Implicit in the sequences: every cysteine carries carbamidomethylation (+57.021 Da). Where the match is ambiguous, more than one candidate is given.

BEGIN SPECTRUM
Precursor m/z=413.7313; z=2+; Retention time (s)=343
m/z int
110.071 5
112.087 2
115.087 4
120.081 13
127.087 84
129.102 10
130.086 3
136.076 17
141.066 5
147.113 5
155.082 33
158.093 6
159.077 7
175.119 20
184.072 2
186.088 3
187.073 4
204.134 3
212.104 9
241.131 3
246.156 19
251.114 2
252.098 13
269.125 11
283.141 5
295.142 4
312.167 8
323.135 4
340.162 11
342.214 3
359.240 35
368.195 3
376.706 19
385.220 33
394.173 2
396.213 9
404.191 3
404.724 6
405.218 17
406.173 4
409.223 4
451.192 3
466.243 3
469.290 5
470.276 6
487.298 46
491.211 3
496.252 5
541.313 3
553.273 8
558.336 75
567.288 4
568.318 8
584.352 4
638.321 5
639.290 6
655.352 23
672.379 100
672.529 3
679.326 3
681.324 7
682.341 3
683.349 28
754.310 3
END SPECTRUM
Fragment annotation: y1 +R 175.119, y2 +A 246.156, y3 +L 359.240, y4 +Q 487.298, y5 +A 558.336, y6 +N 672.379, y7++ +P 385.220, b2 +GP 155.082, b3 +N 269.125, b4 +A 340.162, y1-NH3 158.093, y3-NH3 342.214, y4-H2O 469.290, y4-NH3 470.276, y5-NH3 541.313, y6-NH3 655.352, y7-NH3++ 376.706, b3-H2O 251.114, b3-NH3 252.098, b4-NH3 323.135, b5-NH3 451.192, a2 127.087, a3 241.131, a4 312.167, p-H2O++ 404.724, p-NH3++ 405.218, internal NA 186.088, internal PN 212.104, internal PNA 283.141, immonium R-NH3 112.087
Potential peptides:
1. GPNAQLAR	0.99
PTMs: none | Elemental formula: C34H59N13O11 | Share of listed intensity explained: 75% | Bonds covered: 7 of 7 | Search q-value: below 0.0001 | Measured neutral mass: 825.448 Da | Order not shown by the fragments: none

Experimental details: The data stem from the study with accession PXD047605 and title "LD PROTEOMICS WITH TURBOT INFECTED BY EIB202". Sample source (organism): Scophthalmus maximus. Conditions of this sample: material: liver lipid droplets; time: 48 hours post-injection; treatment: PBS injection (control). Peptides were generated by digestion with trypsin. For these measurements the instrument was Q Exactive HF and fragmentation was done by HCD.